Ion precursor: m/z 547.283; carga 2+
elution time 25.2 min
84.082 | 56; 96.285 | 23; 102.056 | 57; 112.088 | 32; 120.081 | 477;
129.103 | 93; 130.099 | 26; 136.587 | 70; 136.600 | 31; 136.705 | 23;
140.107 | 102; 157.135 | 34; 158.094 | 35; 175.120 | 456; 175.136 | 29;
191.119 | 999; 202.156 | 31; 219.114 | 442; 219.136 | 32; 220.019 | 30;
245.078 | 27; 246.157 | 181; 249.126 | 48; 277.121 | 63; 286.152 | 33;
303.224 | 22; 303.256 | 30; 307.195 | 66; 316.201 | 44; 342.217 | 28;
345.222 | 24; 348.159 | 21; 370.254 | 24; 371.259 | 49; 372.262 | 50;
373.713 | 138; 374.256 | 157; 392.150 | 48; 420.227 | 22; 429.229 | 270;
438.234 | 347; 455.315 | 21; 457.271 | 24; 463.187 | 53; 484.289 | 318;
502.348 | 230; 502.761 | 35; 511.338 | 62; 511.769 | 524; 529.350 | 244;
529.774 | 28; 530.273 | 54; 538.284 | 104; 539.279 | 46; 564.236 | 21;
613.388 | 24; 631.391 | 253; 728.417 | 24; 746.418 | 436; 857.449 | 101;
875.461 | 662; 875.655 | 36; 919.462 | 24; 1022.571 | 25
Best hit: AFEDEKKAR
Match probability: 0.90
Modifications: none | Molecular formula: C47H76N14O16 | Matched intensity: 79% | Bonds covered: 8 of 8 | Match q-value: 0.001 | Protein: Proliferation-associated protein 2G4 (PA2G4, Q9UQ80) | Position in protein: 282-290 | Protein's organism: Homo sapiens | Measured neutral mass: 1092.551 Da | Residues whose order the peaks leave open: none
Explained peaks: 84.082 -> K-NH3 immonium; 102.056 -> E immonium; 112.088 -> R-NH3 immonium; 120.081 -> F immonium; 158.094 -> y1-NH3; 175.120 -> y1; 191.119 -> a2; 219.114 -> b2; 245.078 -> int ED; 246.157 -> y2; 249.126 -> int FE-CO; 277.121 -> int FE; 307.195 -> y5-H2O^2; 316.201 -> y5^2; 348.159 -> b3; 373.713 -> y6^2; 374.256 -> y3; 392.150 -> int FED; 429.229 -> y7-H2O^2; 438.234 -> y7^2; 463.187 -> b4; 502.348 -> y4; 502.761 -> y8-H2O^2; 511.769 -> y8^2; 538.284 -> prec-H2O^2; 631.391 -> y5; 746.418 -> y6; 857.449 -> y7-H2O; 875.461 -> y7; 919.462 -> b8

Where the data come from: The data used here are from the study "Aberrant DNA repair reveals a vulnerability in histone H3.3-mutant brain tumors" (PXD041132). Sample origin: Homo sapiens. The study asks how pediatric glioma histone H3.3 mutations (K27M, G34R, G34V) affect histone modifications alongside aberrant DNA repair. U2OS cells expressing SNAP-tagged wild-type or mutant H3.3 were extracted, and histone bands were profiled for post-translational modifications by label-free LC-MS/MS, with solvent blanks included. Conditions of this sample: strain: U2OS; material: cells (histone gel bands from total extract). Protease used: trypsin. The fragmentation method was HCD, and the measurements were made on Q Exactive HF.